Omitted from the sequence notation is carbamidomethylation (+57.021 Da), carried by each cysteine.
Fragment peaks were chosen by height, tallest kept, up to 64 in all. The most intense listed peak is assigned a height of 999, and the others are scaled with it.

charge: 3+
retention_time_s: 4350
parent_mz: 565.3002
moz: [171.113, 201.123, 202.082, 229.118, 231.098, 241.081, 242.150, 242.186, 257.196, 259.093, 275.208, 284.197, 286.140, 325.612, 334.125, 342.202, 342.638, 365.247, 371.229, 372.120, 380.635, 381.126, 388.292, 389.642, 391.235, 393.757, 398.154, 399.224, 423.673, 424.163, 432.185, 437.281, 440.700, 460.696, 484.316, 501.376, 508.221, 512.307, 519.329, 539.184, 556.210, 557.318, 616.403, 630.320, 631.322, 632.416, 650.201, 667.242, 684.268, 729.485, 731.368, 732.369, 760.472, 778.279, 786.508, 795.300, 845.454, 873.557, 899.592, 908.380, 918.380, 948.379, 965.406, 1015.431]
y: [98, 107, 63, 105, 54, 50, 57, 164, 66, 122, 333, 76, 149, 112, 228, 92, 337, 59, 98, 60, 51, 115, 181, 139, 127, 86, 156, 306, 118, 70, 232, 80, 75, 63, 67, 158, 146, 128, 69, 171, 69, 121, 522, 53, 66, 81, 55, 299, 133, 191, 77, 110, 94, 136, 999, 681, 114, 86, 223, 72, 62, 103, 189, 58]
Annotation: 275.208: y2 +KK, 388.292: y3 +I, 501.376: y4 +I, 616.403: y5 +D, 729.485: y6 +I, 365.247: y6 2+, 786.508: y7 +G, 393.757: y7 2+, 899.592: y8 +L, 539.184: b5, 667.242: b6 +Q, 334.125: b6 2+, 795.300: b7 +Q, 398.154: b7 2+, 908.380: b8 +L, 965.406: b9 +G, 257.196: y2-H2O, 325.612: b6-NH3 2+, 778.279: b7-NH3, 389.642: b7-NH3 2+, 948.379: b9-NH3, 171.113: int. LG, 201.123: int. ID-CO, 229.118: int. ID, 242.150: int. QL, 242.186: int. IK, 284.197: int. LGI, 286.140: int. GID, 342.202: int. IDI, 399.224: int. LGID
Rank 1: GDNHDQQLGIDIIKK
Certainty: 99%
PTMs: none; Cleavages seen: 9 of 14; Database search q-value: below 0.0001; Source protein: Chaperonin GroEL (groEL, O67943)

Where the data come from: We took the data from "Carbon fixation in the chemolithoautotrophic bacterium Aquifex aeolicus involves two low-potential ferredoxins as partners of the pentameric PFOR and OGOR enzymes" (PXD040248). The biological material was derived from Aquifex aeolicus. Sample conditions: strain: VF5; material: cells; medium: SME mineral medium with thiosulfate under H2/CO2; time: late exponential phase; extract: total protein extract (5% SDS), S-Trap digestion. Protease: trypsin. The mass spectrometer used was Q Exactive, with HCD as the fragmentation method.